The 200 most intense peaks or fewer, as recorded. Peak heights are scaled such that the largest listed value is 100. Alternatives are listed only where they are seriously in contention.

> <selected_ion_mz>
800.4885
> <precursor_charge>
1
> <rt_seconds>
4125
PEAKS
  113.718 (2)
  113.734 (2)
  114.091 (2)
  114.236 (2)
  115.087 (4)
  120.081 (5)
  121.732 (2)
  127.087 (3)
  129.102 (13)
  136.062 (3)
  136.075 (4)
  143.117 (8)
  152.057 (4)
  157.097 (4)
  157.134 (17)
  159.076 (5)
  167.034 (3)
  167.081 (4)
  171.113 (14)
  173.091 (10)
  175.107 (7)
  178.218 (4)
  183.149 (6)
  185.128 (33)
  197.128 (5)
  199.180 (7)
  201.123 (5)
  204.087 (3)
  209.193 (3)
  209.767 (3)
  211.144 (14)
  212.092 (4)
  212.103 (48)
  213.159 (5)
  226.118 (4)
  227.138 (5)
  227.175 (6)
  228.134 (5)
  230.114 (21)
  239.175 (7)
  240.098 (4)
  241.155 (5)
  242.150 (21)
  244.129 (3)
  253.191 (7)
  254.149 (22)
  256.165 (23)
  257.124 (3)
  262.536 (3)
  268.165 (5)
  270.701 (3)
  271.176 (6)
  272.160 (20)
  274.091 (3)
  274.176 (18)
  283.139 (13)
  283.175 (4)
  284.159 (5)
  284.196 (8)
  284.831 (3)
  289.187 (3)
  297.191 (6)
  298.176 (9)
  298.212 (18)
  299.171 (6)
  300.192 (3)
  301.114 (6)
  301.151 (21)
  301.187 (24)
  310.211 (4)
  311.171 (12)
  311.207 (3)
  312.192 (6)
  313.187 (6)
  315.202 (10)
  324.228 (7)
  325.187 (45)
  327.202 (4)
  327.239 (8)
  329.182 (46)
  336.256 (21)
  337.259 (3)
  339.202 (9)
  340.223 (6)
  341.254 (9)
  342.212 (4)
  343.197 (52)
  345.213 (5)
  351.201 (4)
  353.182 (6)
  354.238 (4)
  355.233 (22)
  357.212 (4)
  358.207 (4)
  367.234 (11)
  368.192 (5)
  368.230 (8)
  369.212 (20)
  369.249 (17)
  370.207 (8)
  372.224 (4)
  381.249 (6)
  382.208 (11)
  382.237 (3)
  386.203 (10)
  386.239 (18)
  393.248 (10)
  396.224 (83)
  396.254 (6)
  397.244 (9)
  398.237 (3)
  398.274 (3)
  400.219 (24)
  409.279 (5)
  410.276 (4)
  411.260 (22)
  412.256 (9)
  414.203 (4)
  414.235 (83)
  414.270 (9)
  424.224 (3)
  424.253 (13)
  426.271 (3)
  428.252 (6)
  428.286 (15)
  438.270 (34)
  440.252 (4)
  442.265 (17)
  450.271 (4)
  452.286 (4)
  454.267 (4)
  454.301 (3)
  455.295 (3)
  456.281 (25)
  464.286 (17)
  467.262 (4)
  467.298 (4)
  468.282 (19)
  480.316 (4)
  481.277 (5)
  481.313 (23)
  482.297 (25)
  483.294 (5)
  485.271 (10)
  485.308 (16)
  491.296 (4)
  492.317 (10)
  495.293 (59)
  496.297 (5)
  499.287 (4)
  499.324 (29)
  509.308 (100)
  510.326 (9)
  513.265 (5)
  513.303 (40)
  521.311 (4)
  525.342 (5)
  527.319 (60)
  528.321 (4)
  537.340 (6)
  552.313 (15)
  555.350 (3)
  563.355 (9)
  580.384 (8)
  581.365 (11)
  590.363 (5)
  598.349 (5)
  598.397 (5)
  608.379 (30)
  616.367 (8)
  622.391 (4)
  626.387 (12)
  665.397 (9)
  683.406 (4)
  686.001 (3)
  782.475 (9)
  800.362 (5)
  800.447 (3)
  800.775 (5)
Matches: {"ALIGTAVGV": "99%"}
Mods: none; Error: +1.1 ppm; Matched intensity: 36%; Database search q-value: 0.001; Taxon: Homo sapiens
Explained peaks:
509.308 → b6-H2O+
527.319 → b6+
343.197 → internal IGTA
212.103 → internal GTA-H2O
329.182 → internal GTAV
438.270 → b5-H2O+
185.128 → b2+
608.379 → b7-H2O+
499.324 → a6+
456.281 → b5+
256.165 → y3-H2O+
355.233 → b4+
254.149 → internal IGT-H2O
230.114 → internal GTA
272.160 → internal IGT
298.212 → b3+
274.176 → y3+
157.134 → a2+
428.286 → a5+
626.387 → b7+
485.271 → y6-H2O+
665.397 → b8-H2O+
782.475 → prec-H2O+
616.367 → y7+
327.239 → a4+
284.196 → internal LIG
175.107 → y2+
428.252 → y5-H2O+
228.134 → internal AVG
345.213 → y4+
327.202 → y4-H2O+
683.406 → b8+
528.321 → b6+ 13C
157.097 → y2-H2O+

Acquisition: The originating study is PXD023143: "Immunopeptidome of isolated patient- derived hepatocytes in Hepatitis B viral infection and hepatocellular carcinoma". In terms of species, the sample is from Homo sapiens. Conditions of this sample: extract: HLA-I bound peptides (immunoprecipitation). The samples were not digested with a protease. The fragmentation method was HCD, and the measurements were made on Orbitrap Fusion Lumos.